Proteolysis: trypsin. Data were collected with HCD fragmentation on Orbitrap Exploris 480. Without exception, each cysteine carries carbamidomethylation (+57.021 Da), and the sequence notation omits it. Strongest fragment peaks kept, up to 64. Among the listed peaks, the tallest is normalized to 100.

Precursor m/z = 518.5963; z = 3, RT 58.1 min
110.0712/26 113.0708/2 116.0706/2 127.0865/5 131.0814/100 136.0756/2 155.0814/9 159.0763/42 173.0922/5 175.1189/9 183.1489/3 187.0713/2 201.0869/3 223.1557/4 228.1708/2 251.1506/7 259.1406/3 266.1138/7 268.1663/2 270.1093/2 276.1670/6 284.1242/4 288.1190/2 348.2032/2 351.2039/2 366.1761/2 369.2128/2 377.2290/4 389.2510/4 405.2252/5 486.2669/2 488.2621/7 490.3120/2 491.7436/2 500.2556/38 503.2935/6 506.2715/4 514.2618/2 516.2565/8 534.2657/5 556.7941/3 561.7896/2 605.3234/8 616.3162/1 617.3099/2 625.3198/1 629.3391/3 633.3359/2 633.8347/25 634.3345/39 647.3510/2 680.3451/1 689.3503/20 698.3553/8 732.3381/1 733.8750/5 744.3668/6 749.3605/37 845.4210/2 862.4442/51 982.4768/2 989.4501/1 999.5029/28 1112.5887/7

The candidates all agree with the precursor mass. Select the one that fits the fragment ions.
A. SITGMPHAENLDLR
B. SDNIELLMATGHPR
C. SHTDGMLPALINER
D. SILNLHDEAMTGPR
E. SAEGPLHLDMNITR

SAEGPLHLDMNITR, candidate E. Matched fragment ions of the b and y series: 2 for A, 2 for B, 2 for C, 2 for D and 17 for E.

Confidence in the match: almost certain
Fragment assignments: [(175.1189, "y1"), (276.1670, "y2"), (389.2510, "y3"), (503.2935, "y4"), (634.3345, "y5"), (749.3605, "y6"), (862.4442, "y7"), (999.5029, "y8"), (500.2556, "y8++"), (1112.5887, "y9"), (556.7941, "y9++"), (605.3234, "y10++"), (633.8347, "y11++"), (698.3553, "y12++"), (733.8750, "y13++"), (159.0763, "b2"), (288.1190, "b3"), (259.1406, "y2-NH3"), (486.2669, "y4-NH3"), (617.3099, "y5-NH3"), (732.3381, "y6-NH3"), (366.1761, "y6-H2O++"), (845.4210, "y7-NH3"), (982.4768, "y8-NH3"), (491.7436, "y8-NH3++"), (625.3198, "y11-NH3++"), (689.3503, "y12-H2O++"), (270.1093, "b3-H2O"), (131.0814, "a2"), (127.0865, "GP-CO internal"), (155.0814, "GP internal"), (173.0922, "AE-CO internal"), (187.0713, "EG internal"), (201.0869, "AE internal"), (223.1557, "LH-CO internal"), (251.1506, "LH internal"), (266.1138, "EGP-H2O internal"), (268.1663, "GPL internal"), (284.1242, "EGP internal"), (348.2032, "PLH internal"), (405.2252, "GPLH internal"), (110.0712, "Imm-H")]